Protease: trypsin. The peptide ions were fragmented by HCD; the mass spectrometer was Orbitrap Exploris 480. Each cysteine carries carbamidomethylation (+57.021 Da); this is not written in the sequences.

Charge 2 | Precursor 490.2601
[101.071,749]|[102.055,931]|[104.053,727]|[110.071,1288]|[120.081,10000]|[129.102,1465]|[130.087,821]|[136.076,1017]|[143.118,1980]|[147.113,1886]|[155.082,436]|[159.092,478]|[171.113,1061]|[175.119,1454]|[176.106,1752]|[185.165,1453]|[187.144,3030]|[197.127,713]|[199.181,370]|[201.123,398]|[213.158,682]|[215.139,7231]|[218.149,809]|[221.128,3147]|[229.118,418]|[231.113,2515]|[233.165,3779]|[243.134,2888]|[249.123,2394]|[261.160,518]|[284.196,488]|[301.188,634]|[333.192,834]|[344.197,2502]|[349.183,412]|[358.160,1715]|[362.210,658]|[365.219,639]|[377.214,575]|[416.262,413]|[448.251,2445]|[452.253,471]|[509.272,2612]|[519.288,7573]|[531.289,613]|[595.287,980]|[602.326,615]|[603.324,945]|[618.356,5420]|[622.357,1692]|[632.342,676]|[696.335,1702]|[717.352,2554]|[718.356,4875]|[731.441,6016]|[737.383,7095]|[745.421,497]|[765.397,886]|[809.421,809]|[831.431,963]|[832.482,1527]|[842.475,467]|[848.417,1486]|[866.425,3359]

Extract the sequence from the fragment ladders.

Precursor at m/z 490.2601 and 2+, hence neutral mass 978.506 Da.

y series, C-terminal end first, starting from the mass of water plus a proton (19.018):
y1 147.113: +128.095 = K
y2 218.149: +71.036 = A
y3 365.219: +147.070 = F
y4 452.253: +87.034 = S
y5 509.272: +57.019 = G
y6 622.357: +113.085 = L/I
y7 737.383: +115.026 = D
y8 866.425: +129.042 = E
Subtract the last y ion from the whole peptide (MH+): 113.09 = L/I

Here is the b series, read from the N-terminus and starting from a proton (1.007):
b2 243.134: +242.127 = a mass that would fit E + L/I, or K + N
b3 358.160: +115.026 = D

The peptide LEDIGSFAK is the match, with a theoretical mass of 978.502 Da. Telling L from I takes more than these masses.

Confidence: 99%
Identified fragments: 147.113 y(1) +K | 218.149 y(2) +A | 365.219 y(3) +F | 452.253 y(4) +S | 509.272 y(5) +G | 622.357 y(6) +I | 737.383 y(7) +D | 866.425 y(8) +E | 243.134 b(2) +LE | 358.160 b(3) +D | 129.102 y(1)-H2O | 130.087 y(1)-NH3 | 201.123 y(2)-NH3 | 848.417 y(8)-H2O | 215.139 a(2) | 102.055 imm(E) | 120.081 imm(F)
Looks chimeric with: FTLVAATTR [z=2] - 175.119 y(1) | 249.123 b(2) | 362.210 b(3) | 377.214 y(3) | 448.251 y(4) | 519.288 y(5) | 618.356 y(6) | 731.441 y(7)